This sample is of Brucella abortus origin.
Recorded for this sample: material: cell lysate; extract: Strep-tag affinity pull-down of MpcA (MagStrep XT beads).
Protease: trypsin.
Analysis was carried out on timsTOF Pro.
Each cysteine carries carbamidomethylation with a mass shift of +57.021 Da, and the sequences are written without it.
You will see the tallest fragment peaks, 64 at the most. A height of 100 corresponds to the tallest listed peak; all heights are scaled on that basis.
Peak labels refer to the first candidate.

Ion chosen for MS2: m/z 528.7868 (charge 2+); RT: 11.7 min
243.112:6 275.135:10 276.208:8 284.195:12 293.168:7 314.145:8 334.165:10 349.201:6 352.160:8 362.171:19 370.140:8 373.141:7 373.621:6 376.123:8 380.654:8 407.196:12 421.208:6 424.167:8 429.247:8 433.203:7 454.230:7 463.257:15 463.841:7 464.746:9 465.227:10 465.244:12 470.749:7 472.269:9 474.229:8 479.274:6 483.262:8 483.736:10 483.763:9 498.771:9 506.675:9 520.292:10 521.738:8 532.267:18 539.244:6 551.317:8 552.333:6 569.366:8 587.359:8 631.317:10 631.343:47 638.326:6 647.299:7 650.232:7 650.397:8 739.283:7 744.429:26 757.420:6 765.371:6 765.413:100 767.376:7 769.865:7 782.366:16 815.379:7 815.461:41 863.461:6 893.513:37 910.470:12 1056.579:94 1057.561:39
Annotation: 275.135 (b2-NH3) | 362.171 (int DVF) | 407.196 (b3) | 551.317 (y4) | 650.397 (y5) | 765.413 (y6) | 782.366 (b6) | 893.513 (y7) | 910.470 (b7) | 1056.579 (prec)
Leading candidate: YKDVFEKK (90%)
Matched intensity: 36%
Cleavages seen: 6 of 7
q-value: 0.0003
Protein match: Dihydrolipoyllysine-residue succinyltransferase component of 2-oxoglutarate dehydrogenase complex (sucB, Q57AX6)
Location: 223-230
Protein's organism: Brucella abortus
Residues the ladder does not order: F5-E6